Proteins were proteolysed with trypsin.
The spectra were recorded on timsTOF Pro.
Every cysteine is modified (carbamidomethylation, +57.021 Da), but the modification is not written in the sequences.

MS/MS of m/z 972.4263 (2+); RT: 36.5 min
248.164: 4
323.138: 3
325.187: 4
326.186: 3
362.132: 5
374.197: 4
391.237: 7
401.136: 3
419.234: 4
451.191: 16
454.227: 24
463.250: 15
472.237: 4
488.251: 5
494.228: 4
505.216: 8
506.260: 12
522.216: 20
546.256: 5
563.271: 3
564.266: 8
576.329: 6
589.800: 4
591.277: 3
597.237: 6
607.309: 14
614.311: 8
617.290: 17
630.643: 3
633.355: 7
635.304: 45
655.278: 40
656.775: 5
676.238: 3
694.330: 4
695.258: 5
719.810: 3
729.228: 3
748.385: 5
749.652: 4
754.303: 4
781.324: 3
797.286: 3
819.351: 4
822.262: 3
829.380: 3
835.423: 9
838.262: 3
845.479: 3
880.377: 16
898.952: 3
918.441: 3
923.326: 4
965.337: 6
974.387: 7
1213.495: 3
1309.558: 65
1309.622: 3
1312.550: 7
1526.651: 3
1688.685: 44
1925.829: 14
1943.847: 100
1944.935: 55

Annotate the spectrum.
248.164: y2 +TK | 463.250: y4 +QS | 576.329: y5 +L | 633.355: y6 +G | 748.385: y7 +D | 835.423: y8 +S | 1309.558: y12 | 655.278: y12^2 | 719.810: y13^2 +E | 1688.685: y15 +YS | 880.377: y16^2 +A | 419.234: b4 | 506.260: b5 +S | 635.304: b6 +E | 754.303: y14-H2O^2 | 488.251: b5-H2O | 617.290: b6-H2O | 391.237: a4 | 607.309: a6 | 1943.847: precursor

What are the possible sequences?
AIAYSEPGCCSDGLQSTK (prob. 99%)

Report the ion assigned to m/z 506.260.
m/z 506.260 is labelled b5, which refers to the first 5 residues (AIAYS), charge 1+.

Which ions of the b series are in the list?
b4, b5 and b6.

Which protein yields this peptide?
Alpha-macroglobulin receptor-binding domain-containing protein (GSONMT00059249001, A0A060XVG8, Oncorhynchus mykiss), residues 120 to 137.

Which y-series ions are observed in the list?
y2, y4, y5, y6, y7, y8, y12, y13, y15 and y16.